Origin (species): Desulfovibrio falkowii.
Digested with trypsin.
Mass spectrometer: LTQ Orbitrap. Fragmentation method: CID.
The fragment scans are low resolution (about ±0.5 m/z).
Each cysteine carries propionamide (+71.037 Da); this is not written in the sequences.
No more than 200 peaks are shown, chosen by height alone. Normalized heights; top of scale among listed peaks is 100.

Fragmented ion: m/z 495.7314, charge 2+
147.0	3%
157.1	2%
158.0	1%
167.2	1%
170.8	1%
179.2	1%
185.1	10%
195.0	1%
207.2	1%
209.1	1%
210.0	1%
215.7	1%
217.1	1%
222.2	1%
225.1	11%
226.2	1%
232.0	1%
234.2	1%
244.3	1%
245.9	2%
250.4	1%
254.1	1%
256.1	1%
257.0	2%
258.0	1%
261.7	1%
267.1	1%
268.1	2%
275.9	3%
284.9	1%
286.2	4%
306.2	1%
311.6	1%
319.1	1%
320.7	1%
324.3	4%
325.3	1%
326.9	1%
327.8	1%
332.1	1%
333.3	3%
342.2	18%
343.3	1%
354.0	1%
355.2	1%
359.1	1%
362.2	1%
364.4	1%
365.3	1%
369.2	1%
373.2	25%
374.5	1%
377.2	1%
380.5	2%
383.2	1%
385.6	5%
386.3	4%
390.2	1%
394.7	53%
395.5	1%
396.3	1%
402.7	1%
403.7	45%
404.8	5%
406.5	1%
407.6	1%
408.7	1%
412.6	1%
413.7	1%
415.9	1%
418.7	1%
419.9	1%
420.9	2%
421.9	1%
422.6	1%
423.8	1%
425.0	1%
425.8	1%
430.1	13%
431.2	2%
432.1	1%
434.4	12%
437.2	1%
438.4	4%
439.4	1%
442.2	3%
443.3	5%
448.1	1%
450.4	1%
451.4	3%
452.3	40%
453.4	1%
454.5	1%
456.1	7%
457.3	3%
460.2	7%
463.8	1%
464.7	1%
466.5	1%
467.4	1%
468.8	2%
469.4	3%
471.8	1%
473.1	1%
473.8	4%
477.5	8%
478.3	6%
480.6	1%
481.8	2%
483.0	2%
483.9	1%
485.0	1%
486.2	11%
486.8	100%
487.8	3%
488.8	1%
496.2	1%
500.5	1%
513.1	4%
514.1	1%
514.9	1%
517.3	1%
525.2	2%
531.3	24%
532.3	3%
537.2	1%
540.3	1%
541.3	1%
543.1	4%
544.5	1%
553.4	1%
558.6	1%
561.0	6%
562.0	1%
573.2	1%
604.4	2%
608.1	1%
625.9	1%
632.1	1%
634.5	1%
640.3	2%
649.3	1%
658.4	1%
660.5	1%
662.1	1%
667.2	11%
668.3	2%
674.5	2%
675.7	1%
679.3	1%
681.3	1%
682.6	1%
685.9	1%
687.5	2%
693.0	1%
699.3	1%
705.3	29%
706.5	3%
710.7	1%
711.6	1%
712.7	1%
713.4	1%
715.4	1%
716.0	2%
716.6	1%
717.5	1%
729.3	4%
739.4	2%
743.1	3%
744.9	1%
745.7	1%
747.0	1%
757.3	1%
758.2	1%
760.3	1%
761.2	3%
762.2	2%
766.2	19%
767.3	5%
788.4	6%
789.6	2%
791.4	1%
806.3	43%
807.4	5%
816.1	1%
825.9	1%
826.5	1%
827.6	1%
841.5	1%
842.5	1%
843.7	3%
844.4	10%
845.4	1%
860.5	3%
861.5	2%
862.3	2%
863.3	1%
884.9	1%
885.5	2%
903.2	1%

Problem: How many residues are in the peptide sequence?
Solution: Residues: 9.

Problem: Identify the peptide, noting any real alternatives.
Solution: SPTCTPADK
Estimated probability: 99%
Other possibilities: none close

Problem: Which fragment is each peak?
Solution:
- 147.0: y1
- 430.1: y4
- 531.3: y5
- 705.3: y6
- 806.3: y7
- 403.7: y7 2+
- 452.3: y8 2+
- 185.1: b2
- 286.2: b3
- 460.2: b4
- 729.3: b7
- 844.4: b8
- 788.4: y7-H2O
- 394.7: y7-H2O 2+
- 442.2: b4-H2O
- 157.1: a2
- 486.8: precursor-H2O 2+
- 431.2: y4 iso1
- 532.3: y5 iso1
- 807.4: y7 iso1
- 845.4: b8 iso1

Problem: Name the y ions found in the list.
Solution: y1, y4, y5, y6, y7 and y8.

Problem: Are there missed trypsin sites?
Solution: It has none.

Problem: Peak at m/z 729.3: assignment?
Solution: That peak, m/z 729.3, is b7: the first 7 residues (SPTCTPA), charge 1+.

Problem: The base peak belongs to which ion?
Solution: m/z 486.8 is precursor-H2O 2+: the whole peptide after loss of water.